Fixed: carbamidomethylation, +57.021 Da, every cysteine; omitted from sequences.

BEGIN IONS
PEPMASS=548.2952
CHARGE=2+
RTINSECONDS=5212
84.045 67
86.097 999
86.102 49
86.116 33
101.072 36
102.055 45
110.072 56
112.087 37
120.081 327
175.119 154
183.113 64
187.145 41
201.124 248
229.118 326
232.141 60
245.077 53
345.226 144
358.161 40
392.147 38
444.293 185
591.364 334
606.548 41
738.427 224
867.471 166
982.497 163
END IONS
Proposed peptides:
#1 LDEFFVLGR (confidence 99%)
PTMs: none | Error: -0.2 ppm
Fragment annotation: {"84.05": "immonium E-H2O", "86.10": "immonium L/I", "102.06": "immonium E", "112.09": "immonium R-NH3", "120.08": "immonium F", "175.12": "y1", "201.12": "a2", "229.12": "b2", "232.14": "y2", "245.08": "int(DE)", "345.23": "y3", "358.16": "b3", "392.15": "int(DEF)", "444.29": "y4", "591.36": "y5", "738.43": "y6", "867.47": "y7", "982.50": "y8"}

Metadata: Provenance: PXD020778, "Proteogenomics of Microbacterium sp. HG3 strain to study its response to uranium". Sampled organism(s): Microbacterium sp. Experimental condition: strain: HG3. The peptides result from digestion with trypsin. Analysis was carried out on Q Exactive HF.